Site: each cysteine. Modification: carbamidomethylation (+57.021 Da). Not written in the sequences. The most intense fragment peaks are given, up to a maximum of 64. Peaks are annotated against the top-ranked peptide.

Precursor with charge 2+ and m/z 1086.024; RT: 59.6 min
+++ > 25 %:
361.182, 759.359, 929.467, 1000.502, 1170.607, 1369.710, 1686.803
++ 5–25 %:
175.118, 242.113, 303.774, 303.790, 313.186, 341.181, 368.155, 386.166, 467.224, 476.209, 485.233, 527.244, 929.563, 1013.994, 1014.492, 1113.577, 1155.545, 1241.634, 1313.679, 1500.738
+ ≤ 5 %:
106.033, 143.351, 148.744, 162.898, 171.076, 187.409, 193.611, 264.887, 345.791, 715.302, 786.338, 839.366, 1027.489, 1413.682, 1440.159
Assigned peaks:
175.118 → y(1)
361.182 → y(3)
476.209 → y(4)
1241.634 → y(13)
1369.710 → y(15)
1500.738 → y(16)
1686.803 → y(18)
1013.994 → y(22)++
386.166 → b(5)
485.233 → b(6)
368.155 → b(5)-H2O
467.224 → b(6)-H2O
242.113 → int. P[Oxidation]GA
341.181 → int. P[Oxidation]GAV
527.244 → int. P[Oxidation]GAVGE
1014.492 → y(22)++ 13C
Leading candidate: GSP[Oxidation]GAVGEMGASGLAGLPGIDGER, probability 35%
Neutral mass: 2170.033 Da

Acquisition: The origin of the sample is Actinia fragacea. Experimental condition: extract: SDT buffer protein extract, trypsin digest. Proteins were cut into peptides with trypsin. Fragmentation by HCD; spectra measured on Q Exactive HF.